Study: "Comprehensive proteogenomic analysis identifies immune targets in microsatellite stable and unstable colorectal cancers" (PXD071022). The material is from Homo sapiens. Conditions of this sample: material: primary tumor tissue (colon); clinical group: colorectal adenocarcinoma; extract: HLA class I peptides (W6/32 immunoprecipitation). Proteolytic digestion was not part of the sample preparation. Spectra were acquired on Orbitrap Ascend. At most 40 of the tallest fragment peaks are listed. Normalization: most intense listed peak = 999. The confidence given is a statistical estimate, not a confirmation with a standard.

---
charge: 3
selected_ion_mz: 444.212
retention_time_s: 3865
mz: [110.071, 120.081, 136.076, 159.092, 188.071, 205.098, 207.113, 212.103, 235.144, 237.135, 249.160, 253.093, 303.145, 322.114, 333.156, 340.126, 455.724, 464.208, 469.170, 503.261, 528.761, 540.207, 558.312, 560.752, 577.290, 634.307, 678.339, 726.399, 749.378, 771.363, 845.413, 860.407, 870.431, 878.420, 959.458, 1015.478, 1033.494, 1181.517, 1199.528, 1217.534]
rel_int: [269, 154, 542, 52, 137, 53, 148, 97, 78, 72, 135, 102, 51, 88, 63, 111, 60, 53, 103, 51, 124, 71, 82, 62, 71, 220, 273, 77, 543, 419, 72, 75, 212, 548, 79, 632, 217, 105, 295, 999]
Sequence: ISDHEATLRCW, probability 50% or LSDHEATLRCW, probability 50%
I/L variants: identical fragment masses.
Fragment ions (top candidate): 1217.534: y10 | 1015.478: y8 | 878.420: y7 | 749.378: y6 | 1199.528: y10-18 | 678.339: y5 | 110.071: Imm-H | 340.126: SDH internal | 469.170: SDHE internal | 253.093: DH internal | 322.114: SDH-18 internal | 860.407: y7-18 | 577.290: y4 | 464.208: y3 | 205.098: y1 | 159.092: Imm-W | 503.261: b9-18^2+